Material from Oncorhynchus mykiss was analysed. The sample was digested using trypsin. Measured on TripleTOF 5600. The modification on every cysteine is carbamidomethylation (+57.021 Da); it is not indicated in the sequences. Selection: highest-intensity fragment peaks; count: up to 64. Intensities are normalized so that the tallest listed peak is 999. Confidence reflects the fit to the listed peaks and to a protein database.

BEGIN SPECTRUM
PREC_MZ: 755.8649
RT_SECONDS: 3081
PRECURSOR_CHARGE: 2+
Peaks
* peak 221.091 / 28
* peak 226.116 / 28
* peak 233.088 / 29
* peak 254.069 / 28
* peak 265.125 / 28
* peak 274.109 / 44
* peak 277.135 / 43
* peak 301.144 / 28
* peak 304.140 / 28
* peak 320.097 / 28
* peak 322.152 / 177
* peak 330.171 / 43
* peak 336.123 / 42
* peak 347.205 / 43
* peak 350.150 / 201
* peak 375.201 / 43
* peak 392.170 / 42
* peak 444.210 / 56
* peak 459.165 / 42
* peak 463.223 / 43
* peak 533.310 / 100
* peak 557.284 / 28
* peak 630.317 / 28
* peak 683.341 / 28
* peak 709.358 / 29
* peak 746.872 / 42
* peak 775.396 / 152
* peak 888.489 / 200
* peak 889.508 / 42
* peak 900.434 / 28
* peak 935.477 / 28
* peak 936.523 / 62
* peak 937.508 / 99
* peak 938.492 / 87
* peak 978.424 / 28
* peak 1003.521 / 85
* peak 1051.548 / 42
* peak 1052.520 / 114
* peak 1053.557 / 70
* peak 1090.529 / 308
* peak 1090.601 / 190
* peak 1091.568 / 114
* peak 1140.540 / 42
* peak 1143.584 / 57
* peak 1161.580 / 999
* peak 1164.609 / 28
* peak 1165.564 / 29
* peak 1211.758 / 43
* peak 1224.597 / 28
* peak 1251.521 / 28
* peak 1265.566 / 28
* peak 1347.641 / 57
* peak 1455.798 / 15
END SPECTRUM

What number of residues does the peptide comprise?
It contains 13 residues.

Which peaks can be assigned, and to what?
y3 +ATR 347.205
y5 +SV 533.310
y7 +QN 775.396
y8 +L 888.489
y9 +D 1003.521
y10 +S 1090.529
y11 +A 1161.580
y12 +W 1347.641
b2 +YW 350.150
b8 978.424
y6-NH3 630.317
y11-H2O 1143.584
a2 322.152
precursor-H2O^2 746.872
internal SDLQ 444.210

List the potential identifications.
YWASDLQNSVATR
ID confidence: 99%

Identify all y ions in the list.
y3, y5, y7, y8, y9, y10, y11 and y12.

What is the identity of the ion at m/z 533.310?
m/z 533.310 corresponds to y5, i.e. the last 5 residues (SVATR), charge 1+.

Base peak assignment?
Ion: y11. m/z: 1161.580. Corresponds to the last 11 residues (ASDLQNSVATR), charge 1+.